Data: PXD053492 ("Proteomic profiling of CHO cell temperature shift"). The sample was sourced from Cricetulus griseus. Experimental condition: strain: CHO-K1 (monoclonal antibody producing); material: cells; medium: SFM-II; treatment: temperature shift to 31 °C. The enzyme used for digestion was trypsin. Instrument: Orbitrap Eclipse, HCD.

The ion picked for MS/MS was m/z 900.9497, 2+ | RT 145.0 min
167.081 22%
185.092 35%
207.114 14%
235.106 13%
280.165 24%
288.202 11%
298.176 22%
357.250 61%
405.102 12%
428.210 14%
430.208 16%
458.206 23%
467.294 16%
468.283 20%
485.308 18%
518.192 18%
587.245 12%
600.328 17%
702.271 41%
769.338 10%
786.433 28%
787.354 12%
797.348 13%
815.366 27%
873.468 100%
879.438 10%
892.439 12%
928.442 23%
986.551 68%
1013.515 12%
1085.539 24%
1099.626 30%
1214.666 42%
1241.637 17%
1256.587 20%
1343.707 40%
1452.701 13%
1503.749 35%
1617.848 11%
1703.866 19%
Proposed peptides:
* PSLC[Carbamidomethyl]EDLLSSVDQPLK (almost certain)
Modified residues: carbamidomethylation on C4
Elemental formula: C77H129N19O28S
Calculated monoisotopic mass: 1799.8975 Da
Mass error: -7.0 ppm
Matched intensity: 79%
Bonds covered: 12 of 15
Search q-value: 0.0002
Peak labels: b2-H2O = 167.081, b2 = 185.092, b3-H2O = 280.165, b3 = 298.176, y3 = 357.250, b4 = 458.206, y4-H2O = 467.294, y4-NH3 = 468.283, y4 = 485.308, internal LC[Carbamidomethyl]ED = 518.192, b5 = 587.245, y5 = 600.328, b6 = 702.271, y7 = 786.433, b7-H2O = 797.348, b7 = 815.366, y8 = 873.468, prec-NH3++ = 892.439, b8 = 928.442, y9 = 986.551, y10 = 1099.626, y11 = 1214.666, y12 = 1343.707, y13 = 1503.749, y15 = 1703.866